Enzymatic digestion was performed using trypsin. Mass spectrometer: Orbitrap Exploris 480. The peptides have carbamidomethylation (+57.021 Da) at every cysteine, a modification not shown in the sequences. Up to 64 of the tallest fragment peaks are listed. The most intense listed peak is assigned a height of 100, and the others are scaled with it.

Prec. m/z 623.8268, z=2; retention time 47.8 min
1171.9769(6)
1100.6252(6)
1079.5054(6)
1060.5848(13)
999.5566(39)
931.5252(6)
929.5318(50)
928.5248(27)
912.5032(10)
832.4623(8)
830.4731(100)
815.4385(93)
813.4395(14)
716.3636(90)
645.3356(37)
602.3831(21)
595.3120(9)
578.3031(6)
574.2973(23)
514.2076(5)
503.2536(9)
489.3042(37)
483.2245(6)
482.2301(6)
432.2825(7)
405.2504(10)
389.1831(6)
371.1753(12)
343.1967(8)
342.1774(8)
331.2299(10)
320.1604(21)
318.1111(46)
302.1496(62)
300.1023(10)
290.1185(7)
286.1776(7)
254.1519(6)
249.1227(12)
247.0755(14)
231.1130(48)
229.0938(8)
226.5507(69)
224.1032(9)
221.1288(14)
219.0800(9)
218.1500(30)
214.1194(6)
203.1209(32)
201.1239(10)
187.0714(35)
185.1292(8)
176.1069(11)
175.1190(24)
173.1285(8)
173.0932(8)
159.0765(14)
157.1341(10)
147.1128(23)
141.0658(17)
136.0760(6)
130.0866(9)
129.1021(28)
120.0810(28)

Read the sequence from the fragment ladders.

The precursor m/z of 623.8268 at charge 2+ translates to a neutral mass of 1245.639 Da.

y series, read from the C-terminus, starting from water plus a proton (19.018):
y1 147.1128: +128.0950 = K
y2 218.1500: +71.0372 = A
y3 331.2299: +113.0799 = L/I
y4 432.2825: +101.0526 = T
y5 489.3042: +57.0217 = G
y6 602.3831: +113.0789 = L/I
y8 830.4731: +228.0900 = maybe M + P, or N + N; order not shown
y9 929.5318: +99.0587 = V
y10 1060.5848: +131.0530 = M
From the last y ion up to MH+: 186.06 = maybe W, or A + D, or E + G; order not shown

b ladder from the N-terminus, baseline proton = 1.007:
b? 187.0714: +186.0641 = maybe W, or A + D, or E + G; order not shown
b? 318.1111: +131.0397 = M

Putting the steps together: [gap 186.0641]MV[gap 228.0900]LGTLAK. This is not a full sequence. L is written for L/I.

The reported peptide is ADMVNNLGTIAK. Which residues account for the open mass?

186.0641 = AD (calculated 186.064)
228.0900 = NN (calculated 228.086)
The whole peptide comes to 1245.639 Da, against 1245.639 measured.

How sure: 0.99
Annotated peaks: y1 = 147.11 | y2 = 218.15 | y3 = 331.23 | y4 = 432.28 | y5 = 489.30 | y6 = 602.38 | y8 = 830.47 | y9 = 929.53 | y10 = 1060.58 | b2 = 187.07 | b3 = 318.11 | y1-H2O = 129.10 | y1-NH3 = 130.09 | y2-NH3 = 201.12 | y8-NH3 = 813.44 | y9-NH3 = 912.50 | b3-H2O = 300.10 | a2 = 159.08 | a3 = 290.12 | internal TIA = 286.18 | internal NNL = 342.18 | internal GTIA = 343.20
Probable second peptide in the scan: FTALVAAAQAER, 2+, precursor 624.34. Ions: y1 = 175.12 | b2 = 249.12 | b3 = 320.16 | y4 = 503.25 | y5 = 574.30 | y6 = 645.34 | y7 = 716.36 | y8 = 815.44 | y9 = 928.52 | y10 = 999.56